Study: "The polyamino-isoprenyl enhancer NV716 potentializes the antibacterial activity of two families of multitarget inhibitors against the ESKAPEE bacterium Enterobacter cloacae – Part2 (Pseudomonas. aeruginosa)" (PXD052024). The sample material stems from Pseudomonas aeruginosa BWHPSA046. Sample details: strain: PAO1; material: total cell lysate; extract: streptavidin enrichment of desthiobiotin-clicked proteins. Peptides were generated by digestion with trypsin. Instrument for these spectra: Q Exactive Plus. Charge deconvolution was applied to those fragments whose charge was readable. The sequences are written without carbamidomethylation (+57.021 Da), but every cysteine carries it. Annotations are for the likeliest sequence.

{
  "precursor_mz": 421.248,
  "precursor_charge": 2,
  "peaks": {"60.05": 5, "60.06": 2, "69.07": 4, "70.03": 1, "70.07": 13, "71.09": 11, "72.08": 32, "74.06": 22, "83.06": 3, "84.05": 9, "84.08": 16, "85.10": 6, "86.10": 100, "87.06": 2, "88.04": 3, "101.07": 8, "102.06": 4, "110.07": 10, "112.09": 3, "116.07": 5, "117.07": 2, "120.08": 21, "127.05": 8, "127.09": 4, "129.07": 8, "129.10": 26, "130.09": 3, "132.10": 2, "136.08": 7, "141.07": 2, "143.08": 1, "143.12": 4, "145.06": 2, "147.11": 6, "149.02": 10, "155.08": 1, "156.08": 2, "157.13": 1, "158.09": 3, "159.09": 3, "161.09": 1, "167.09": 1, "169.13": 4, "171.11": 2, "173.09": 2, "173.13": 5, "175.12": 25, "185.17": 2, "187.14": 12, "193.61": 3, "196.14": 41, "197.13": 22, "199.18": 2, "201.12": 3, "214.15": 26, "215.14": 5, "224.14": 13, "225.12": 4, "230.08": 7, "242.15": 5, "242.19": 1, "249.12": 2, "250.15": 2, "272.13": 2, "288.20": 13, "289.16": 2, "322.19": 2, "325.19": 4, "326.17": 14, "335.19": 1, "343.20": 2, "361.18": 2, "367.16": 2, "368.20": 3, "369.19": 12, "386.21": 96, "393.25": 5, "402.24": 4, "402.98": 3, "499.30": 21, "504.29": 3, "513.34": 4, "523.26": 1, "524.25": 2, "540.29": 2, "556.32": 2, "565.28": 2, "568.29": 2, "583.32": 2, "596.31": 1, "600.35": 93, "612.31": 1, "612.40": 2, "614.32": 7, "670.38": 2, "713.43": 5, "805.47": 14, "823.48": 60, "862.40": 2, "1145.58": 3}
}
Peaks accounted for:
ion	m/z
y1	175.12
y2	289.16
y3	386.21
y4	499.30
y4^2	250.15
y5	600.35
y6	713.43
b2	242.15
b3	343.20
y1-NH3	158.09
y2-NH3	272.13
y3-H2O	368.20
y3-NH3	369.19
y5-NH3	583.32
b2-H2O	224.14
b2-NH3	225.12
b3-H2O	325.19
b3-NH3	326.17
a1	101.07
a2	214.15
int IT-CO	187.14
int IT-H2O	197.13
int IT	215.14
imm P	70.07
imm T	74.06
imm Q-NH3	84.05
imm L/I	86.10
imm N	87.06
imm R-NH3	112.09
Best match: QITLPNR
Confidence: 0.99
Mods: none; Cleavages seen: 6 of 6